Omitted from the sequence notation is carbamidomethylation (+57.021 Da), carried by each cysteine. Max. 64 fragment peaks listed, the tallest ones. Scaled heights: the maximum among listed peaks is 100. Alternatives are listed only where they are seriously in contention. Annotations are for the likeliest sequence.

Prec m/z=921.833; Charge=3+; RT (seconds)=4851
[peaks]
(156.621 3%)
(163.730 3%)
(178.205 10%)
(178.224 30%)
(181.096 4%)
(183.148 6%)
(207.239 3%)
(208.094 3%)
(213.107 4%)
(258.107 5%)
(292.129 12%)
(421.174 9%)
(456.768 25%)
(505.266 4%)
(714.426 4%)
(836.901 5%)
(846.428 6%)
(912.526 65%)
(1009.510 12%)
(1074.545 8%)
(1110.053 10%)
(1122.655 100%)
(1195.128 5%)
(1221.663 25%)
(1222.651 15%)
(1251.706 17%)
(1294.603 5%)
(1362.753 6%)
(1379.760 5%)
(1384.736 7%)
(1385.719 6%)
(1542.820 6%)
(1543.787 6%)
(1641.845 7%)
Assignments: internal QE = 258.107, internal QY = 292.129, internal YQE = 421.174, y_8(2+) = 456.768, b_7(2+) = 505.266, y_6 = 714.426, y_8 = 912.526, b_7 = 1009.510, y_10 = 1122.655, b_9 = 1221.663, b_20-NH3(2+) = 1222.651, y_11 = 1251.706, y_12-NH3 = 1362.753, y_12 = 1379.760, b_10 = 1384.736, y_13 = 1542.820, b_12 = 1641.845
Putative IDs: {"K(gg)LAQQYYLVYQEPIPTAQLVQR": 0.90}
Chemical formula: C127H199N33O36 | Calculated monoisotopic mass: 2762.4755 Da | Bond coverage: 7 of 21 | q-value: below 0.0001 | Organism: Homo sapiens | Precursor neutral mass: 2762.477 Da | Order not fixed by the main ion series: K1-Y7, L8-V9, P13-I14, P15-T16, A17-R22

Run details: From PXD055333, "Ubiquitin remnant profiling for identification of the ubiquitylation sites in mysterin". The sample was sourced from Homo sapiens. Conditions of this sample: strain: HEK293T; material: cells; genotype: mysterin RING finger and ATPase mutant (H4014N/K2426A/K2775A) overexpression; extract: K-ε-GG ubiquitin remnant peptide enrichment. Enzyme used for proteolysis: trypsin. Mass spectrometer: Orbitrap Fusion Lumos. Fragmentation method: HCD.